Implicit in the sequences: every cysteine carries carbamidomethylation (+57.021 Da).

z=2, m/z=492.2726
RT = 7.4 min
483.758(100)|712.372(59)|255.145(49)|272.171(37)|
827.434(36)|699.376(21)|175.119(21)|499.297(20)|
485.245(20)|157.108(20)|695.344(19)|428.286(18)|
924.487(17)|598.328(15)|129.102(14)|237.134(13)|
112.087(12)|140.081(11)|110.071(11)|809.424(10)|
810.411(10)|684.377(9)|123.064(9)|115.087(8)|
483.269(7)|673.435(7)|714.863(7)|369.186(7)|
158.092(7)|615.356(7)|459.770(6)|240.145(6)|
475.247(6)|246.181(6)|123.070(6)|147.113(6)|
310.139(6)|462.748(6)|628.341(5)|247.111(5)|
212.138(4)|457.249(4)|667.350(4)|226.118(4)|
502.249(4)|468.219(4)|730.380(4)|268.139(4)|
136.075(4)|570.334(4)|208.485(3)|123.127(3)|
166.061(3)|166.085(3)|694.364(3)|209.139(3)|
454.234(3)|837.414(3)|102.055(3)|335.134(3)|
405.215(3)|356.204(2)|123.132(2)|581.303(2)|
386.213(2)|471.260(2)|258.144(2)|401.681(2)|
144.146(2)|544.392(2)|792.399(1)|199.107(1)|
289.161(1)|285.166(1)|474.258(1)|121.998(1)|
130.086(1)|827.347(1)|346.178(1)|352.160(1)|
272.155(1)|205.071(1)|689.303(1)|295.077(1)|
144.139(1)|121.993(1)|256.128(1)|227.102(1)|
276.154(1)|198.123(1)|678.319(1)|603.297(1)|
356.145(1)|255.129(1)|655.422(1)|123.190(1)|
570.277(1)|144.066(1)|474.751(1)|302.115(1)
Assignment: RQAELNPR, probability 99%
Calculated monoisotopic mass: 982.5308 Da; Mass error: -0.2 ppm; Bond coverage: 7 of 7; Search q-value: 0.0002; Species: Homo sapiens
Peak identities: 102.055 imm. E; 112.087 imm. R-NH3; 157.108 y1-H2O; 158.092 y1-NH3; 175.119 y1; 255.145 y2-NH3; 268.139 b2-NH3; 272.171 y2; 285.166 b2; 356.204 b3; 369.186 y3-NH3; 386.213 y3; 405.215 b7++; 457.249 a4; 468.219 b4-NH3; 483.269 parent-H2O++; 483.758 parent-NH3++; 485.245 b4; 499.297 y4; 570.334 a5; 581.303 b5-NH3; 598.328 b5; 628.341 y5; 684.377 a6; 694.364 b6-H2O; 695.344 b6-NH3; 699.376 y6; 712.372 b6; 792.399 b7-NH3; 809.424 b7; 810.411 y7-NH3; 827.434 y7

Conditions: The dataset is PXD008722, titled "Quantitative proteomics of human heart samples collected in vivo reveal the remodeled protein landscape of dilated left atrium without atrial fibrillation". The sample is from Homo sapiens. Sample conditions: material: right atrium biopsy; clinical group: mitral valve regurgitation; fraction: 11. The sample was digested using trypsin. Fragmentation was carried out by HCD, with Q Exactive as the instrument.